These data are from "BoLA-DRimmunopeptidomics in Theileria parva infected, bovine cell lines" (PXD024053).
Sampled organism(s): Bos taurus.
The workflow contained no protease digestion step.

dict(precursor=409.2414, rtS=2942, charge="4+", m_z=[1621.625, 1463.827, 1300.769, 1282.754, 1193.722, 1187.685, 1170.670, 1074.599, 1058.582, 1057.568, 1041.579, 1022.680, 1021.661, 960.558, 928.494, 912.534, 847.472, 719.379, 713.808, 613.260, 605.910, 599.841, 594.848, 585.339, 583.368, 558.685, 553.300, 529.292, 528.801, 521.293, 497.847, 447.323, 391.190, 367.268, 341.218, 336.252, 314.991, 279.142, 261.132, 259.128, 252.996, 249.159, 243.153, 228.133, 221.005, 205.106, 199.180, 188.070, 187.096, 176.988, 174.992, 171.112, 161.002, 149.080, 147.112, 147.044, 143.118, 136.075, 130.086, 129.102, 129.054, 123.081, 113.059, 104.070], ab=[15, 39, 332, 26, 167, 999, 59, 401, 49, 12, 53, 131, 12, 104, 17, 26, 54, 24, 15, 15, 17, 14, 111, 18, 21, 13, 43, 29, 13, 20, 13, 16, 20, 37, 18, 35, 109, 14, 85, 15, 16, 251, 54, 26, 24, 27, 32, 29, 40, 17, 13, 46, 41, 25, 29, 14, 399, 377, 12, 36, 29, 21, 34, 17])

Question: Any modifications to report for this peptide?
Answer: No, none to report.

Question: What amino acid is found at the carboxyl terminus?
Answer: K (lysine).

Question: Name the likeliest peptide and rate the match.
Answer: GIYIINLKRTWEK
Conf.: 0.99

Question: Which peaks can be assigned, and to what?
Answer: y1-18 (129.102), y1-17 (130.086), immonium Y (136.075), a2 (143.118), y1 (147.112), b2 (171.112), int IN (228.133), y2-17 (259.128), int IIN (341.218), y8-18(2+) (528.801), y8-17(2+) (529.292), y9-18(2+) (585.339), y5 (719.379), y6 (847.472), y7 (960.558), y8-17 (1057.568), y8 (1074.599), y9 (1187.685), y10-18 (1282.754), y10 (1300.769), y11 (1463.827)

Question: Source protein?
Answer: Small ribosomal subunit protein uS2 (RPSA, P26452), residues 45 to 57; it is shared, with other genes numbering 1.